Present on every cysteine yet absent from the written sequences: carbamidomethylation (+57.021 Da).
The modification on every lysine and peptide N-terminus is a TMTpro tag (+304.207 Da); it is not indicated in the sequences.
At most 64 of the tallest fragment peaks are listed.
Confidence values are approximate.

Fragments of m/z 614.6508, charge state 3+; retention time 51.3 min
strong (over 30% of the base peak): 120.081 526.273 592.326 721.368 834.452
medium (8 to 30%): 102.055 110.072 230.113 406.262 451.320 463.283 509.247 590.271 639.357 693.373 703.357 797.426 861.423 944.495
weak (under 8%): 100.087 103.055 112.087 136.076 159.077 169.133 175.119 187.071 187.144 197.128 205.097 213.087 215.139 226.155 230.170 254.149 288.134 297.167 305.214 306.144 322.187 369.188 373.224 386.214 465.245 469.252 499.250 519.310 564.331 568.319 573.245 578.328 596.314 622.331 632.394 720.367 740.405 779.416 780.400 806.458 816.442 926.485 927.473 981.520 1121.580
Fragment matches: [(230.113, "y2 +PN"), (386.214, "y3 +R"), (590.271, "y5 +GM(ox)"), (703.357, "y6 +I"), (861.423, "y8 +GT"), (1121.580, "y10 +IF"), (406.262, "b1 +T"), (463.283, "b2 +G"), (592.326, "b3 +E"), (721.368, "b4 +E"), (834.452, "b5 +I"), (981.520, "b6 +F"), (213.087, "y2-NH3"), (369.188, "y3-NH3"), (469.252, "y4-CH4SO"), (526.273, "y5-CH4SO"), (573.245, "y5-NH3"), (639.357, "y6-CH4SO"), (740.405, "y7-CH4SO"), (797.426, "y8-CH4SO"), (944.495, "y9-CH4SO"), (816.442, "b5-H2O"), (564.331, "a3"), (693.373, "a4"), (806.458, "a5"), (159.077, "internal-GT"), (187.071, "internal-GE"), (187.144, "internal-TI-CO"), (197.128, "internal-TI-H2O"), (205.097, "internal-FG"), (215.139, "internal-TI"), (288.134, "internal-FGT-H2O"), (306.144, "internal-FGT"), (102.055, "immonium E"), (112.087, "immonium R-NH3"), (120.081, "immonium F"), (305.214, "whole tag")]
Best candidate: TGEEIFGTIGM(ox)RPN [0.99]
Modifications: oxidation on M11
Intensity explained: 79%
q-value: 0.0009
Species: Homo sapiens
Neutral mass: 1840.931 Da

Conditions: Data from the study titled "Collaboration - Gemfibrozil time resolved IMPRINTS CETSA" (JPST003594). The sample was prepared from Homo sapiens. Recorded for this sample: strain: PC3; fraction: 8. Protein digestion was performed with trypsin. Mass spectrometer Q Exactive, fragmentation HCD.